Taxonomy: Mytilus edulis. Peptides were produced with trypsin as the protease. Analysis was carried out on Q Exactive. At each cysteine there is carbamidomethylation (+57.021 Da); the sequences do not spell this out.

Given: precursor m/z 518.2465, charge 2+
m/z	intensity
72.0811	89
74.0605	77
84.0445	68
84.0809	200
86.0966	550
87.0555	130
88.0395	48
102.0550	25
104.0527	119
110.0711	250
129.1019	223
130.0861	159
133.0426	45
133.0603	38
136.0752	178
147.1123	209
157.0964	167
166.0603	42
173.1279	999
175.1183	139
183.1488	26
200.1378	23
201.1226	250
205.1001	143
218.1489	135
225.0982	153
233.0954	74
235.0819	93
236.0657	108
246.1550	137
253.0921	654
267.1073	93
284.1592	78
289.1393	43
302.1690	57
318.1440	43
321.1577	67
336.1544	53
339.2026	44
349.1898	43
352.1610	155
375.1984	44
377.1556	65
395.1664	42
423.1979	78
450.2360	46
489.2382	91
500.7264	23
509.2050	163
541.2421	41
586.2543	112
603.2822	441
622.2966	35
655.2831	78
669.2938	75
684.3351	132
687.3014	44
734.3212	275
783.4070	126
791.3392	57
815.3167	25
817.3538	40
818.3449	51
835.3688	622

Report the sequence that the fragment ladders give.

Precursor m/z 518.2465, charge 2+, neutral mass 1034.478 Da.

The y series is read from the C-terminus and starts from water plus a proton (19.018):
y1 147.1123: +128.0945 = K
y2 218.1489: +71.0366 = A
y3 349.1898: +131.0409 = M
y4 450.2360: +101.0462 = T
y6 684.3351: +234.0991 = perhaps A + Y, or F + S, or H + P (order unknown)
y7 783.4070: +99.0719 = V
Between the last y ion and the whole peptide (MH+): 252.08 = perhaps D + H (order unknown)

b ions in order from the N-terminus, measured from a proton (1.007):
b2 253.0921: +252.0848 = perhaps D + H (order unknown)
b3 352.1610: +99.0689 = V
b4 423.1979: +71.0369 = A
b5 586.2543: +163.0564 = Y
b6 687.3014: +101.0471 = T
b7 818.3449: +131.0435 = M
Final b -> MH+ less water: 199.13 = perhaps A + K (order unknown)

So far the sequence reads [252.0848]VAYTMAK, with masses in place of the unread parts.

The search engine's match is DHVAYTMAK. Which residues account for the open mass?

DH weighs 252.086, for the gap of 252.0848.
The whole peptide comes to 1034.486 Da, against 1034.478 measured.

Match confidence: probable, 90%
Peak labels: b2 = 253.09; immonium H = 110.07; y2-NH3 = 201.12; y1-H2O = 129.10; y1 = 147.11; immonium K-NH3 = 84.08; immonium Y = 136.08; y1-NH3 = 130.09; b3 = 352.16; a2 = 225.10; y2 = 218.15; y6 = 684.34; y7 = 783.41; immonium M = 104.05; b5 = 586.25; b2-H2O = 235.08; immonium V = 72.08; b4 = 423.20; immonium T = 74.06; b6-H2O = 669.29; internal AYT = 336.15; b7 = 818.34; a1 = 88.04; y4 = 450.24; b6 = 687.30; internal AYT-H2O = 318.14; y3 = 349.19; y2-H2O = 200.14